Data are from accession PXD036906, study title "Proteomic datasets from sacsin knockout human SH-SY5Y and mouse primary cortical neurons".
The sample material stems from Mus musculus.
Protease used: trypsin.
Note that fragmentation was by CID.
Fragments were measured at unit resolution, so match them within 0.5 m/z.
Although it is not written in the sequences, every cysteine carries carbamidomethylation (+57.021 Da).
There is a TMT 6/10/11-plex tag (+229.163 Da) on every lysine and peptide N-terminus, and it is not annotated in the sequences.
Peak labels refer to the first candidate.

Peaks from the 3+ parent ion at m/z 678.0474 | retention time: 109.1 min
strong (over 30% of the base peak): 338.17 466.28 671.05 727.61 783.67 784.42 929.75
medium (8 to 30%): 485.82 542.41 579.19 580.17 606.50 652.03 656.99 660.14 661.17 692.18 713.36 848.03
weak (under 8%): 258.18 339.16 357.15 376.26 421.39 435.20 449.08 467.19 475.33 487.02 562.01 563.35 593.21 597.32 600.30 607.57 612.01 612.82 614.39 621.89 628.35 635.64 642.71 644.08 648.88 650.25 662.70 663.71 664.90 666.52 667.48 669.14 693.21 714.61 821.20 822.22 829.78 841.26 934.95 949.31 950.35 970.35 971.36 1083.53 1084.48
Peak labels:
- y2, 338.17
- y3-NH3, 449.08
- y3, 466.28
- y3 13C, 467.19
- y7^2, 475.33
- b6^2, 485.82
- b7^2, 542.41
- y4, 579.19
- y4 13C, 580.17
- b3, 600.30
- b8^2, 606.50
- y10^2, 660.14
- b9^2, 671.05
- y5, 692.18
- y5 13C, 693.21
- b4, 713.36
- b10^2, 727.61
- b11^2, 784.42
- y6, 821.20
- b5, 841.26
- b12^2, 848.03
- b13^2, 929.75
- y7, 949.31
- y7 13C, 950.35
- b6, 970.35
- b6 13C, 971.36
- b7, 1083.53
- b7 13C, 1084.48
Best hit: EQLIQELQELLQYR
ID confidence: near certain
Other possibilities: n/a
Modified residues: only the fixed ones
Elemental formula: C88[13C]4H151N22[15N]O28
Theoretical neutral mass: 2031.1203 Da
Error: +0.0 ppm
Matched intensity: 74%
Backbone bonds with an ion: 11 of 13
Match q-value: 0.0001
Protein match: Myomegalin (Pde4dip, Q80YT7)
Location: 447-460
Species: Mus musculus
Precursor neutral mass: 2031.120 Da
Residues whose order the peaks leave open: E1-L3